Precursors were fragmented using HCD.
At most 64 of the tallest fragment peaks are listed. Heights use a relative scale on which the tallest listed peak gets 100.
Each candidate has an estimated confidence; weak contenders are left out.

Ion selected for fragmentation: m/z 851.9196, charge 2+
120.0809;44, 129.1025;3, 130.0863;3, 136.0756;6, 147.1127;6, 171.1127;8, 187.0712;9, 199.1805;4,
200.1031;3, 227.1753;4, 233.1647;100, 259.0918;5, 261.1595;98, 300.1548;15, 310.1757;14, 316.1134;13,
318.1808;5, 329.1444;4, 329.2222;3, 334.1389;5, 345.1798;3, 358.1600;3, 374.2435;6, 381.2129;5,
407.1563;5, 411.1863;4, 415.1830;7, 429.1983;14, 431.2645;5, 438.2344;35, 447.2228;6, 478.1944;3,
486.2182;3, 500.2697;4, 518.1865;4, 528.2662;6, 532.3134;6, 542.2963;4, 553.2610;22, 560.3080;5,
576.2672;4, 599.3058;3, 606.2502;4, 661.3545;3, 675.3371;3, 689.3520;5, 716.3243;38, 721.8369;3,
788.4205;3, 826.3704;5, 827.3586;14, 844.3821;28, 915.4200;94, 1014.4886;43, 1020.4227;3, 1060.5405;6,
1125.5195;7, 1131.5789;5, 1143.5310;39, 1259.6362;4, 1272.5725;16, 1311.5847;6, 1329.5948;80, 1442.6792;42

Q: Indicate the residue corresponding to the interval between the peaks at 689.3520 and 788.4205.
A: Spacing 99.0685 -> valine (V), residue mass 99.0684.

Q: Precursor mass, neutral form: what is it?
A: In daltons, 1701.825, from (m/z − 1.00728) × 2.

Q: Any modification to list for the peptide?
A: Negative.

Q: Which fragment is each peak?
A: 147.1127 (y1), 310.1757 (y2), 381.2129 (y3), 438.2344 (y4), 553.2610 (y5), 716.3243 (y6), 844.3821 (y7), 915.4200 (y8), 1014.4886 (y9), 1143.5310 (y10), 1272.5725 (y11), 1329.5948 (y12), 1442.6792 (y13), 721.8369 (y13++), 261.1595 (b2), 374.2435 (b3), 431.2645 (b4), 560.3080 (b5), 689.3520 (b6), 788.4205 (b7), 129.1025 (y1-H2O), 130.0863 (y1-NH3), 826.3704 (y7-H2O), 827.3586 (y7-NH3), 1125.5195 (y10-H2O), 1311.5847 (y12-H2O), 542.2963 (b5-H2O), 233.1647 (a2), 532.3134 (a5), 661.3545 (a6), 171.1127 (int LG), 187.0712 (int GE), 199.1805 (int LL-CO), 200.1031 (int AQ), 227.1753 (int LL), 259.0918 (int EE), 300.1548 (int LGE), 316.1134 (int GEE), 358.1600 (int EEV), 407.1563 (int QYD), 415.1830 (int GEEV), 429.1983 (int LGEE), 478.1944 (int AQYD), 120.0809 (immonium F), 136.0756 (immonium Y)

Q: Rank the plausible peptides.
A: FLLGEEVAQYDGAYK
Probability correct: 0.99

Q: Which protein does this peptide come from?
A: Pyruvate dehydrogenase E1 component subunit beta, mitochondrial (PDHB, P11177), residues 54 to 68.